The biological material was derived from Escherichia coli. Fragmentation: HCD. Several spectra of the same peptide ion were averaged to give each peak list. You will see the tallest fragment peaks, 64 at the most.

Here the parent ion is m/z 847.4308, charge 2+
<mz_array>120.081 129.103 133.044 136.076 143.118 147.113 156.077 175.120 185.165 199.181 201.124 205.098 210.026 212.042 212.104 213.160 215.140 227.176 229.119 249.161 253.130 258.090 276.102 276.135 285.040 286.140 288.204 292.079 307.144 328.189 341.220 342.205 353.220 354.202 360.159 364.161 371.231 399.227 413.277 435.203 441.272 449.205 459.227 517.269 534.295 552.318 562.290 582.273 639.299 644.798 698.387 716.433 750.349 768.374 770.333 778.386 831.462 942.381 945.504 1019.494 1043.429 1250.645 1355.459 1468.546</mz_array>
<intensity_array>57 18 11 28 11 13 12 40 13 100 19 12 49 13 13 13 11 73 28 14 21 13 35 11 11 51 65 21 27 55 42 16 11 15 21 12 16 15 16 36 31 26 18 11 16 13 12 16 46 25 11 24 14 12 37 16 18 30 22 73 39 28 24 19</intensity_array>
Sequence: LDGIYLPGSPSNVQPH
Estimated confidence: very strong
Mods: none; Elemental formula: C76H116N20O24; Calculated mass: 1692.8471 Da; Intensity explained: 21%; Cleavages seen: 8 of 15; Species: Escherichia coli
Ion assignments: 1019.494 is y10 | 286.140 is b3 | 136.076 is imm Y | 229.119 is b2 | 449.205 is internal DGIY | 253.130 is y2 | 201.124 is a2 | 778.386 is y7 | 534.295 is a5 | 371.231 is a4 | 399.227 is b4 | 156.077 is y1 | 364.161 is y3-NH3 | 562.290 is b5